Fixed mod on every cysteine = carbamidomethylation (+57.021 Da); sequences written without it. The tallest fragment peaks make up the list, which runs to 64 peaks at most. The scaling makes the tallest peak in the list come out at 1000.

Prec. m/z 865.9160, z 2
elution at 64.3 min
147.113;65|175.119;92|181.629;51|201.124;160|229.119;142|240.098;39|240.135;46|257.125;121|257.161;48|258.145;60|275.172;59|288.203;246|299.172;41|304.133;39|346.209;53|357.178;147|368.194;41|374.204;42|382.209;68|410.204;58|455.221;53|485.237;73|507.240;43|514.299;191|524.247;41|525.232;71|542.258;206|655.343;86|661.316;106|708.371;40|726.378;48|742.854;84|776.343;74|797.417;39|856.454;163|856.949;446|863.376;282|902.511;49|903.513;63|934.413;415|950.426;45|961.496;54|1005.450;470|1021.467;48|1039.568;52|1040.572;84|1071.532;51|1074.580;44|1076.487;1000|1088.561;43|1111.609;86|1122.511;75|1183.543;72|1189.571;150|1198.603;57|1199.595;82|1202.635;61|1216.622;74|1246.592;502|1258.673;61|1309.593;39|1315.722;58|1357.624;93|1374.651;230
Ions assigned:
- 175.119: y_1
- 201.124: a_2
- 229.119: b_2
- 257.125: internal-QQ
- 288.203: y_2
- 299.172: internal-QGI
- 357.178: b_3
- 485.237: b_4
- 524.247: b_5-H2O
- 525.232: b_5-NH3
- 542.258: b_5
- 655.343: b_6
- 661.316: y_5
- 708.371: b_7-H2O
- 726.378: b_7
- 742.854: y_14-H2O^2
- 776.343: y_6
- 797.417: b_8
- 863.376: y_7
- 934.413: y_8
- 1005.450: y_9
- 1076.487: y_10
- 1189.571: y_11
- 1246.592: y_12
- 1357.624: y_13-NH3
- 1374.651: y_13
Top hit: DLQQGIAAASDEEDLR [0.99]
Formula: C70H115N21O30
Error: +3.2 ppm
Intensity explained: 64%
Backbone bonds with an ion: 12 of 15
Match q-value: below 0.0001
Protein match: Protein kinase C and casein kinase II substrate protein 3 (Pacsin3, G3GYK0)
Protein positions: 267-282
Precursor neutral mass: 1729.817 Da
Residues whose order the peaks leave open: D1-L2, E12-D14
Likely also present: QTELFAHFIQPAAQK, 2+, precursor 864.96. Ions: y_1 147.113, y_2 275.172, y_3 346.209, y_5 514.299, y_8 902.511, y_9 1039.568

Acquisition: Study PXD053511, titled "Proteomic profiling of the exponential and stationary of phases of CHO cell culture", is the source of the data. The biological material was derived from Cricetulus griseus. Sample conditions: strain: CHO-K1GS (non-antibody producing); material: cell pellet; medium: CD FortiCHO with 4 mM L-glutamine; treatment: cycloheximide before harvest; dose: 100 µg/ml for 5 min; time: 96 h (exponential phase). Digestion of the proteins employed trypsin. For these measurements the instrument was Orbitrap Eclipse and fragmentation was done by HCD.